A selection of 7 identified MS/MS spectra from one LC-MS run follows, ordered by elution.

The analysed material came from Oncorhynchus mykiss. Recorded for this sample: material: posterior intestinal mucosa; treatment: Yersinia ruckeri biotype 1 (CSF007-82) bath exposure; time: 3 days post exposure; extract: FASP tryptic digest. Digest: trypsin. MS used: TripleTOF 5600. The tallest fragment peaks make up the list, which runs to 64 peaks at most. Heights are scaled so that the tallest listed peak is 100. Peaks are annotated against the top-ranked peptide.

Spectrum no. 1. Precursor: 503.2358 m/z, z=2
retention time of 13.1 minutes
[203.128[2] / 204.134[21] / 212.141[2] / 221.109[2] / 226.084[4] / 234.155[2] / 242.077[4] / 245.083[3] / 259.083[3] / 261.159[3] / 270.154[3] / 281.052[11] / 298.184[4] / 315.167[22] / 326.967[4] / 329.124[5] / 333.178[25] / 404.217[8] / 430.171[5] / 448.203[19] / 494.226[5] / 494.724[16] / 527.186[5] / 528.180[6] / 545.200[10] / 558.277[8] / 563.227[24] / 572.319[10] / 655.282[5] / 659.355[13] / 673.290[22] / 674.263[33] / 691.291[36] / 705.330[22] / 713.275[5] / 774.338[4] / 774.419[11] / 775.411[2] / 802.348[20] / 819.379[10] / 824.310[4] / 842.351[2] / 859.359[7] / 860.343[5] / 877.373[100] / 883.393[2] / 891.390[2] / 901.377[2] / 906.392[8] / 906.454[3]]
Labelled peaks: 204.134 y2, 333.178 y3, 448.203 y4, 563.227 y5, 691.291 y6, 877.373 y7, 558.277 b4, 673.290 b5, 802.348 b6, 859.359 b7, 315.167 y3-H2O, 674.263 y6-NH3, 860.343 y7-NH3, 655.282 b5-H2O, 774.338 a6, 494.226 precursor-H2O++, 494.724 precursor-NH3++, 430.171 internal WQD, 545.200 internal WQDD
Sequence: KWQDDEGK, confident
Modifications: none
Calculated mass: 1004.4563 Da

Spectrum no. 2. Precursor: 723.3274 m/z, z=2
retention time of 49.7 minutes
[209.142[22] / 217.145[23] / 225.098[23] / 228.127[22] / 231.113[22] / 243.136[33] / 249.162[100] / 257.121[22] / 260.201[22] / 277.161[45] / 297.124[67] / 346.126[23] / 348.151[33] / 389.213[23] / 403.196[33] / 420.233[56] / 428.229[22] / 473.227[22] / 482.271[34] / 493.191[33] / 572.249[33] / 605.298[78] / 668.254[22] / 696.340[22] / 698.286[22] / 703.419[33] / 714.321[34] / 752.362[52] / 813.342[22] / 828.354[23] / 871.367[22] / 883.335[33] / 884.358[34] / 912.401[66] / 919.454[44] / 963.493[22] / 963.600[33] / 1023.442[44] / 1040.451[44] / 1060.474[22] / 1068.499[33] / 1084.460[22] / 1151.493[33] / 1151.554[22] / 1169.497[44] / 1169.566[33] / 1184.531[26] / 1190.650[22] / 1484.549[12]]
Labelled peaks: 260.201 y2, 420.233 y3, 605.298 y5, 752.362 y6, 912.401 y7, 1040.451 y8, 1169.497 y9, 403.196 y3-NH3, 1023.442 y8-NH3, 1151.493 y9-H2O, 249.162 a2, 714.321 precursor-H2O++
Sequence: YLEQC(+57.02)FGQC(+57.02)LK, confident
Modifications: carbamidomethylation on C5 and carbamidomethylation on C9
Calculated mass: 1444.6479 Da

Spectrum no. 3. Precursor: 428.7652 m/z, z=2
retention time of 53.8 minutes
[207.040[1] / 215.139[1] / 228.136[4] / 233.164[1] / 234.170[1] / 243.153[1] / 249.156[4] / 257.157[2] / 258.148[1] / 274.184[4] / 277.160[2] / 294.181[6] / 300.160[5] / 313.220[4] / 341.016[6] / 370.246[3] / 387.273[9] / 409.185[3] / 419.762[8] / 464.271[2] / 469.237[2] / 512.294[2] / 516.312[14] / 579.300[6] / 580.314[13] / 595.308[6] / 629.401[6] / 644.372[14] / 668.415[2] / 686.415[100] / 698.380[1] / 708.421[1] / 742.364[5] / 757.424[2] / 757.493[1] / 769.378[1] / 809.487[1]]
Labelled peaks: 274.184 y2, 387.273 y3, 516.312 y4, 629.401 y5, 686.415 y6, 228.136 b3, 257.157 y2-NH3, 370.246 y3-NH3, 668.415 y6-H2O, 419.762 precursor-H2O++
Sequence: GIGLELVR, confident
Modifications: none
Calculated mass: 855.5178 Da

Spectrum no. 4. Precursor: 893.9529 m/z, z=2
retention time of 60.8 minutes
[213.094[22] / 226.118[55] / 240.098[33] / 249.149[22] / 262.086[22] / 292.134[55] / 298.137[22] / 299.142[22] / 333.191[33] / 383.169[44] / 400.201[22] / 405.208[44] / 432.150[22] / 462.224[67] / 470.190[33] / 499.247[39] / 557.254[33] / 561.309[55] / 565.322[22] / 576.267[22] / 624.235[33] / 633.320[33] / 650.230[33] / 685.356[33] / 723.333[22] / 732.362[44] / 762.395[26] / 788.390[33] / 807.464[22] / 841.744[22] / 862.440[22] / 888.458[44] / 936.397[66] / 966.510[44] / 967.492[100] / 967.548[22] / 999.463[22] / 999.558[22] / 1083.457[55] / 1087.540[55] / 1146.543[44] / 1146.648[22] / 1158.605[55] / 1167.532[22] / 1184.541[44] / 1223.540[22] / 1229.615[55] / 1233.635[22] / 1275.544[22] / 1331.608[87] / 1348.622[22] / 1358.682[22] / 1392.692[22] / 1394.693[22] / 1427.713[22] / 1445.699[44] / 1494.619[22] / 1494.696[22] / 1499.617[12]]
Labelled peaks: 333.191 y2, 576.267 y4, 732.362 y6, 888.458 y8, 1087.540 y10, 1158.605 y11, 1229.615 y12, 1358.682 y13
Sequence: LSVEEAAAQGVVGNEWK, confident
Modifications: none
Calculated mass: 1785.8897 Da

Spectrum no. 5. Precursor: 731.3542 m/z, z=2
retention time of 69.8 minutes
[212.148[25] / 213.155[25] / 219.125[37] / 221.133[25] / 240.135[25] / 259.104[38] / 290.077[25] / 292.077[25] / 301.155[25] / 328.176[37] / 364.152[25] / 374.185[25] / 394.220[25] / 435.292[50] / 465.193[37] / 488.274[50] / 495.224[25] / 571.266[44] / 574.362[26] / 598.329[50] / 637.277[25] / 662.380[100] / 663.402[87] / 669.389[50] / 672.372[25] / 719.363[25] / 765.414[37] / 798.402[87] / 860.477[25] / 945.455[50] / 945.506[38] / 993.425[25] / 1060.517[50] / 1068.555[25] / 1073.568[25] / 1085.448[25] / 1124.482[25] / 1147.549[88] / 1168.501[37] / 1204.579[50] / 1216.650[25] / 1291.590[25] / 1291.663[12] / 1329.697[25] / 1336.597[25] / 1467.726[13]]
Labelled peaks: 598.329 y4, 798.402 y6, 1060.517 y8, 1147.549 y9, 1204.579 y10, 1291.590 y11, 240.135 b3-H2O, 364.152 internal EAY
Sequence: LGSGSDFEAYFIR, confident
Modifications: none
Calculated mass: 1460.6936 Da

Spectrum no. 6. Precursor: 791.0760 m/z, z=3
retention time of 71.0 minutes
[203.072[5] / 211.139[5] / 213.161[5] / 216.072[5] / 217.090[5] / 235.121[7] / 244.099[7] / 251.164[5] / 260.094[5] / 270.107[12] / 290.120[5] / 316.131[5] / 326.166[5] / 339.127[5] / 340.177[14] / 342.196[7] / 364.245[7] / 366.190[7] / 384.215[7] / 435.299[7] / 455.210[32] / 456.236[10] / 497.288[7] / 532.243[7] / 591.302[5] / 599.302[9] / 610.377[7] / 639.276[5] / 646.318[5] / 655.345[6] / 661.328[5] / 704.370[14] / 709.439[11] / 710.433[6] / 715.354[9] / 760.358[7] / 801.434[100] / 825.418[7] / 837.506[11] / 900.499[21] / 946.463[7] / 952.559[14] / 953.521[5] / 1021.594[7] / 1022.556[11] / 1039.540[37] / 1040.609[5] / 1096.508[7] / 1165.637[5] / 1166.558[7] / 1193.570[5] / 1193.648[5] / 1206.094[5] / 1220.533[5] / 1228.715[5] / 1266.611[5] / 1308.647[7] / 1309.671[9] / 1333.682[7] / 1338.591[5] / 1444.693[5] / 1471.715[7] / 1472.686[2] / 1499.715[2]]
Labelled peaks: 591.302 y5, 704.370 y6, 801.434 y7, 900.499 y8, 213.161 b2, 610.377 b5, 709.439 b6, 837.506 b7, 1039.540 b9, 1193.648 b11, 1308.647 b12, 1471.715 b13, 946.463 y17-NH3++, 646.318 b12-NH3++, 825.418 b15-H2O++, 1165.637 a11, 270.107 internal PGD, 455.210 internal PLED, 497.288 internal LHFV, 532.243 internal PGDYV
Sequence: VLLHFVQDSPGDYVPLEDISK, confident
Modifications: none
Calculated mass: 2370.2107 Da

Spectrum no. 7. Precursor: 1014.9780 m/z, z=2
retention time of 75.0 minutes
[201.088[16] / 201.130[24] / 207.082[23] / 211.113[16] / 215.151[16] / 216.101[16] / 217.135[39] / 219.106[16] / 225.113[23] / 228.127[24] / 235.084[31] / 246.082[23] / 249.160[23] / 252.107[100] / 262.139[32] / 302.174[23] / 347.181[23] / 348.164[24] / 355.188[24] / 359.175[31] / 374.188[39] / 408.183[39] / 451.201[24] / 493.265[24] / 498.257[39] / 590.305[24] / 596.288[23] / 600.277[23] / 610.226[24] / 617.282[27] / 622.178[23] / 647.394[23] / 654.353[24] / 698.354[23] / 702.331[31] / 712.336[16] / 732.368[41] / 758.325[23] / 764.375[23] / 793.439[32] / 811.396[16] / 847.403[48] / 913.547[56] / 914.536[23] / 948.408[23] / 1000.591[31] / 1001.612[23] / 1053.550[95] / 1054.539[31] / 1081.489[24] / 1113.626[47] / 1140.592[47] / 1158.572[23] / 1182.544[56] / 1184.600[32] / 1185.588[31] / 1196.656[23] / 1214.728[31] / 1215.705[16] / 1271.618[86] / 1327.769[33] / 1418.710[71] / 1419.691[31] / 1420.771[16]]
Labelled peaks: 793.439 y6, 1053.550 y8, 1184.600 y9, 1271.618 y10, 1418.710 y11, 252.107 b2, 758.325 b6, 235.084 b2-NH3, 347.181 b3-H2O, 348.164 b3-NH3, 359.175 internal NIM
Sequence: HNIMDFSMPYFIQVMR, probable
Modifications: none
Calculated mass: 2027.9420 Da